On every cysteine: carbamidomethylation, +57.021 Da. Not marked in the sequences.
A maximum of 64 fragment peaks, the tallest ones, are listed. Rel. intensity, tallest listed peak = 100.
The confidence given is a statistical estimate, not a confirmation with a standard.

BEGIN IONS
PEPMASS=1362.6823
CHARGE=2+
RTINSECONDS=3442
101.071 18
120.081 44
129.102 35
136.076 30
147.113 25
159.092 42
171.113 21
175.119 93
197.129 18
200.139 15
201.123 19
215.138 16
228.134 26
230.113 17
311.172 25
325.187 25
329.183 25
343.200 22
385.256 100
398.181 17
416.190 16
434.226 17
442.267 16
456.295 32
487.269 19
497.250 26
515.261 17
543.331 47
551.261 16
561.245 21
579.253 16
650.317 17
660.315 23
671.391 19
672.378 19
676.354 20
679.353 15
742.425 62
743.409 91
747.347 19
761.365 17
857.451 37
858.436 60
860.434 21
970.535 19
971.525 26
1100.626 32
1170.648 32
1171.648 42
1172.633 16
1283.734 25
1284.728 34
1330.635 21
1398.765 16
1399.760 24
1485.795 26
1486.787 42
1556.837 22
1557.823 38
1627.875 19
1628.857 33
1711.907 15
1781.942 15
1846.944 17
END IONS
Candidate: VAGTWYSLAM(ox)AASDISLLDAQ(deam)SAPLR
P(correct): 80%
Measured neutral mass: 2723.350 Da
Fragment assignments: {"385.256": "y3", "175.119": "y1", "743.409": "y7", "858.436": "y8", "543.331": "y5", "1486.787": "y14", "1171.648": "y11", "159.092": "imm. W", "1557.823": "y15", "1284.728": "y12", "1628.857": "y16", "456.295": "y4", "136.076": "imm. Y", "971.525": "y9", "228.134": "b3", "497.250": "b5-H2O", "329.183": "b4", "311.172": "b4-H2O", "1399.760": "y13", "660.315": "b6-H2O", "171.113": "b2", "860.434": "b8-H2O", "747.347": "b7-H2O", "487.269": "a5", "201.123": "internal SL", "672.378": "y6", "230.113": "internal AGT", "515.261": "b5", "1846.944": "y18", "200.139": "a3", "1711.907": "y17-CH4SO"}

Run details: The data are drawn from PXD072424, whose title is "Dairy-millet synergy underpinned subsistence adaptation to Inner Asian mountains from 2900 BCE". Sample origin: Homo sapiens. Recorded for this sample: material: dental calculus; extract: EDTA demineralization, FASP tryptic digest. The proteins were cleaved with trypsin. Spectra from Q Exactive HF.